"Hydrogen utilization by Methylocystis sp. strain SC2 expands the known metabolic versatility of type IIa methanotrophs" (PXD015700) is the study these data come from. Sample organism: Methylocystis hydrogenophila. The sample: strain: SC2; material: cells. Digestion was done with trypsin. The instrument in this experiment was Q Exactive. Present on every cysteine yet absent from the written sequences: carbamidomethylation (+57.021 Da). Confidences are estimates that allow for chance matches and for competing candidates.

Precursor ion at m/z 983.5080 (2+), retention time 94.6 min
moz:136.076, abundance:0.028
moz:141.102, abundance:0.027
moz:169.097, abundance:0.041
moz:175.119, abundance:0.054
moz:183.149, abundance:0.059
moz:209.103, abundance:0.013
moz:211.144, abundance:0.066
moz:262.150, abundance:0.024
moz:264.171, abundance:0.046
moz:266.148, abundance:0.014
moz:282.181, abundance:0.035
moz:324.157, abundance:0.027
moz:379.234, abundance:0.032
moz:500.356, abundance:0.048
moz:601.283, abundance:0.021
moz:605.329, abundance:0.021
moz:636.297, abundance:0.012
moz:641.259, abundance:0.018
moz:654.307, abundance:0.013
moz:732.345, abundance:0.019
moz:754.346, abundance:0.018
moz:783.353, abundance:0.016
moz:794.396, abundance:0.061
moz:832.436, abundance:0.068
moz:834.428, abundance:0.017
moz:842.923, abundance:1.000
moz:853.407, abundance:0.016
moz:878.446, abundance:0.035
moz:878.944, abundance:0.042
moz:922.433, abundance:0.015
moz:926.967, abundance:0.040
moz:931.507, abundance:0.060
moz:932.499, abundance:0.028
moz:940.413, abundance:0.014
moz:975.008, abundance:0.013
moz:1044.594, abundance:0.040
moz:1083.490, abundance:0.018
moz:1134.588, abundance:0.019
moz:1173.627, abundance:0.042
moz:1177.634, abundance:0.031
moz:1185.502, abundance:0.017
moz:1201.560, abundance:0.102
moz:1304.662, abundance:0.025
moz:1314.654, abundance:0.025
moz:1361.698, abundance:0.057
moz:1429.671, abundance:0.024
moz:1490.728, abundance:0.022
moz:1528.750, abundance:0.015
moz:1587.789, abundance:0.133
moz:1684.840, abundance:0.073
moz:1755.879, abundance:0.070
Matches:
* LPAPPEGMEIVGCDVIIR (confidence 99%)
Modifications: only the fixed ones
Elemental formula: C86H144N22O26S2
Calculated mass: 1965.0064 Da
Precursor mass error: -2.5 ppm
Explained intensity: 83%
Backbone bonds with an ion: 13 of 17
Precursor neutral mass: 1965.001 Da
Order taken from the database: G12-D14, V15-I17
Peak identities: y15^2+ (842.923) | y14 (1587.789) | y15 (1684.840) | y16 (1755.879) | y7 (832.436) | b2 (211.144) | y14^2+ (794.396) | y8 (931.507) | a2 (183.149) | y12 (1361.698) | y1 (175.119) | y4 (500.356) | b3-H2O (264.171) | y10 (1173.627) | y16^2+ 13C (878.944) | internal PA (169.097) | y9 (1044.594) | y17^2+ (926.967) | y16^2+ (878.446) | b3 (282.181) | b4 (379.234) | internal PPE (324.157) | internal PA-CO (141.102) | y11 (1304.662) | y13 (1490.728) | b6 (605.329) | b11 (1134.588) | internal PPEGME (641.259) | b9 (922.433) | internal PAP (266.148)